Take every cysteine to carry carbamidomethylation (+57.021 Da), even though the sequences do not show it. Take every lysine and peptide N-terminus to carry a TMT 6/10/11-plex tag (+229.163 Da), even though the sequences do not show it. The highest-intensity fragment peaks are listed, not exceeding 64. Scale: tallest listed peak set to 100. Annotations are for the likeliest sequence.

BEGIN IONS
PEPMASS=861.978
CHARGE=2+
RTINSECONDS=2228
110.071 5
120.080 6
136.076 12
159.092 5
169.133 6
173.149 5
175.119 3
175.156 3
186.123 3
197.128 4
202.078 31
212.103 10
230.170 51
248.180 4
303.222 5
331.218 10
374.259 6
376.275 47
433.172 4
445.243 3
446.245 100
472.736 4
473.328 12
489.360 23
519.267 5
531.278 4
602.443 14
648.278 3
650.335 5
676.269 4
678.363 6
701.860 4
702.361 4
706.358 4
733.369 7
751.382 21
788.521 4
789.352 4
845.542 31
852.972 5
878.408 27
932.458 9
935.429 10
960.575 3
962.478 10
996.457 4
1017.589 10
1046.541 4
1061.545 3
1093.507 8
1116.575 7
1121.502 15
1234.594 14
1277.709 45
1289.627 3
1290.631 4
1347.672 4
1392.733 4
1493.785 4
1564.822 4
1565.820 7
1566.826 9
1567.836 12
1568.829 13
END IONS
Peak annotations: {"y1": 376.275, "y2": 489.360, "y3": 602.443, "y4": 788.521, "y5": 845.542, "y6": 960.575, "y7": 1017.589, "y9": 1277.709, "y10": 1392.733, "b1": 331.218, "b2": 446.245, "b4": 706.358, "b6": 878.408, "b7": 935.429, "b8": 1121.502, "b9": 1234.594, "b10": 1347.672, "a1": 303.222, "a4": 678.363, "a8": 1093.507, "p-H2O^2": 852.972, "int. DPYG": 433.172, "int. PYGDGW": 676.269, "Y immonium": 136.076, "W immonium": 159.092, "tag ion": 230.170}
Candidate peptides:
* TDPYGDGWIIK - 99%
Modified residues: only the fixed ones
Molecular formula: C75[13C]8H125N15[15N]2O22
Share of listed intensity explained: 65%
Bonds covered: 9 of 10
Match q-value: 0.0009
Observed mass: 1721.941 Da

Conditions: Material from Chryseobacterium sp. P567 was analysed. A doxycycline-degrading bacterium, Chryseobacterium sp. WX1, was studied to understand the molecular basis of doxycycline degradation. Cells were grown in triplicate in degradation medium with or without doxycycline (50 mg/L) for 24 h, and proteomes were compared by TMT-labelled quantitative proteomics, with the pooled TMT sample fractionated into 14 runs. Experimental condition: strain: WX1; material: cells; time: 24 h; medium: doxycycline degradation medium. The protein sample was treated with trypsin for digestion. MS/MS on Orbitrap Exploris 480, fragmentation by HCD.